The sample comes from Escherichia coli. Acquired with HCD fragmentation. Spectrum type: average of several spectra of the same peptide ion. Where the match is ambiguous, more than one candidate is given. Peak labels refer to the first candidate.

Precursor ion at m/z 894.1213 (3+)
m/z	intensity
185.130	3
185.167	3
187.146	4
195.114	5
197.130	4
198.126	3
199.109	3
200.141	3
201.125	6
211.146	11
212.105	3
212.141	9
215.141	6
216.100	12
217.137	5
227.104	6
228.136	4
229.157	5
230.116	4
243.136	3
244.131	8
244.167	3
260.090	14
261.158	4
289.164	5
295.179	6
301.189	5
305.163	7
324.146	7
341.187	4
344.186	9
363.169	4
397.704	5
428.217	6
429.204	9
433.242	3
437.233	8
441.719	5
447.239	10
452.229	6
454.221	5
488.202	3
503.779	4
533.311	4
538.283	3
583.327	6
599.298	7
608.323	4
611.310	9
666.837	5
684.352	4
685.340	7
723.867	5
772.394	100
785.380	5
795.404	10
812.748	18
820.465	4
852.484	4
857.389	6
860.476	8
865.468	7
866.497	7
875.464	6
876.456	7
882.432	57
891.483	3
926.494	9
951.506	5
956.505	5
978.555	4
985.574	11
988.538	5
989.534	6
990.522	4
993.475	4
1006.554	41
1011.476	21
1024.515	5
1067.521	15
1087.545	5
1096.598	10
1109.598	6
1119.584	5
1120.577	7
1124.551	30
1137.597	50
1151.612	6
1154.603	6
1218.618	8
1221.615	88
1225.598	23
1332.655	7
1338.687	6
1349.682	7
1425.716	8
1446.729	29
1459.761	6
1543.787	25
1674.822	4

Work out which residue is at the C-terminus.
Arginine, symbol R.

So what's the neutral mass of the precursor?
2679.342 Da; that is (m/z − 1.00728) times 3.

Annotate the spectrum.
[(289.16, "y3"), (452.23, "y4"), (599.30, "y5"), (785.38, "y6"), (882.43, "y7"), (441.72, "y7^2"), (1011.48, "y8"), (1124.55, "y9"), (1221.62, "y10"), (611.31, "y10^2"), (1349.68, "y11"), (1446.73, "y12"), (723.87, "y12^2"), (1543.79, "y13"), (772.39, "y13^2"), (1674.82, "y14"), (324.15, "b2"), (437.23, "b3"), (538.28, "b4"), (397.70, "b6^2"), (447.24, "b7^2"), (1006.55, "b8"), (503.78, "b8^2"), (1137.60, "b9"), (1459.76, "b12"), (1332.66, "y11-NH3"), (875.46, "b7-H2O"), (988.54, "b8-H2O"), (989.53, "b8-NH3"), (1119.58, "b9-H2O"), (1120.58, "b9-NH3"), (978.56, "a8"), (1109.60, "a9"), (187.15, "int(LT-CO)"), (195.11, "int(PP)"), (197.13, "int(LT-H2O)"), (199.11, "int(EP-CO)"), (200.14, "int(QV-CO)"), (211.15, "int(PI)"), (212.11, "int(TQ-H2O)"), (215.14, "int(LT)"), (227.10, "int(EP)"), (228.14, "int(QV)"), (230.12, "int(TQ)"), (243.14, "int(IE)"), (454.22, "int(MPPQ)"), (533.31, "int(PPQPI)"), (876.46, "b7-H2O+i"), (990.52, "b8-NH3+i")]

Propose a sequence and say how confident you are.
WHLTQQVIMPPQPIEPWFYGGR
Assignment confidence: almost certain

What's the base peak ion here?
mz=772.394; ion=y13^2; description=the last 13 residues (PPQPIEPWFYGGR), charge 2+